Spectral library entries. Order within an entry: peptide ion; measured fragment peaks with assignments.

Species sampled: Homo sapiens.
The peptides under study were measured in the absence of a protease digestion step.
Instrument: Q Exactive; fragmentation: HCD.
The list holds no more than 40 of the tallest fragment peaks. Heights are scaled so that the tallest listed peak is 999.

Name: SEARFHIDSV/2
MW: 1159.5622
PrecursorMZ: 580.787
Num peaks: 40
84.081 60
86.097 544 immonium L/I
89.060 65
104.071 141
110.072 76 immonium H
118.086 59 y1
122.081 411
129.102 144
132.102 65
133.086 59
136.076 59
147.102 192
189.087 112 a2
203.066 134 internal DS
205.118 193 y2
217.082 128 b2
229.118 98 internal ID
320.145 62 y3
350.680 322
364.677 373 b6^2+
370.695 78
407.222 116
421.219 157 b7^2+
444.219 60 b4
466.209 77
472.752 101 y8^2+
478.733 999 b8^2+
513.243 200 b9-18^2+
522.248 305 b9^2+
531.254 122
571.784 209 precursor-18^2+
591.287 65 b5
640.344 62
728.347 653 b6
802.368 64
813.437 71 a7
841.430 179 b7
931.410 234
944.494 68 y8
956.456 87 b8
ID confidence: near certain

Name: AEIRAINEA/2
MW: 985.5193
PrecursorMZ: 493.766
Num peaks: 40
70.066 295
72.082 347
84.045 185 immonium E-18
84.081 235
86.097 999 immonium L/I
87.056 104 immonium N
88.040 169
89.060 162
90.056 164 y1
102.055 456 immonium E
104.071 100
120.081 96
122.082 155
129.102 484
132.102 411
133.086 141
136.076 126
173.092 406 a2
175.072 265
185.056 237
189.087 174
201.087 651 b2
203.066 213
217.082 137
244.092 139
300.083 232
313.703 110
413.749 164
539.295 205
541.312 98 b5
586.357 130
626.399 119 a6
652.380 104
654.400 285 b6
670.388 830
697.400 102
768.436 512 b7
786.439 171 y7
856.377 119
897.481 120 b8
ID confidence: near certain